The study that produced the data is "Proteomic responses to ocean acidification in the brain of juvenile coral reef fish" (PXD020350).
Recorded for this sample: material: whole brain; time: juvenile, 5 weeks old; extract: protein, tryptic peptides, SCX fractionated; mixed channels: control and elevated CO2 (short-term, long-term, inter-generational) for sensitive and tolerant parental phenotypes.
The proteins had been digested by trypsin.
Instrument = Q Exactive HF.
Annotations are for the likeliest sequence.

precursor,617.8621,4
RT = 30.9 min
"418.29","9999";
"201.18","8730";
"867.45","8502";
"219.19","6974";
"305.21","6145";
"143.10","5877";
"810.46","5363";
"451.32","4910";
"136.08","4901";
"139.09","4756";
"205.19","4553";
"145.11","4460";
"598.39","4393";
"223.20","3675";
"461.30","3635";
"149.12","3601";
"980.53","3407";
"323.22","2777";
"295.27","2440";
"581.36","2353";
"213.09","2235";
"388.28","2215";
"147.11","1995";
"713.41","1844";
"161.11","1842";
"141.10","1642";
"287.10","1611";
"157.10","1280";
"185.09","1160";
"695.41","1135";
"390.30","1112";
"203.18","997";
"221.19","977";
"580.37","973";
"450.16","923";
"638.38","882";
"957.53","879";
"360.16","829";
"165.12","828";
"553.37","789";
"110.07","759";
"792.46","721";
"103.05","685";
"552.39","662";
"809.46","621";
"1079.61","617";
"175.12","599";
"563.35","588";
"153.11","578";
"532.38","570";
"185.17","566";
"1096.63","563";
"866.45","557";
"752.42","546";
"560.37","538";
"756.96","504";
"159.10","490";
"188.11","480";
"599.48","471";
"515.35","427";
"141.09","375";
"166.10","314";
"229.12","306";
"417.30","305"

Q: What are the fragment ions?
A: 136.08 -> Y immonium | 287.10 -> int(GGGD) | 305.21 -> tag ion | 360.16 -> int(FPD) | 390.30 -> a1 | 418.29 -> b1 | 451.32 -> y1 | 553.37 -> a2 | 563.35 -> b2-H2O | 580.37 -> y2-H2O | 581.36 -> b2 | 598.39 -> y2 | 638.38 -> b3 | 695.41 -> b4 | 713.41 -> y3 | 752.42 -> b5 | 792.46 -> y4-H2O | 810.46 -> y4 | 867.45 -> b6 | 957.53 -> y5 | 980.53 -> b7 | 1079.61 -> b8

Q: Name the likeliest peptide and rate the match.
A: [+304.2054]-LYGGGDLVK[+304.2054]FPDFK[+304.2054]
Match probability: 99%
Other contenders: -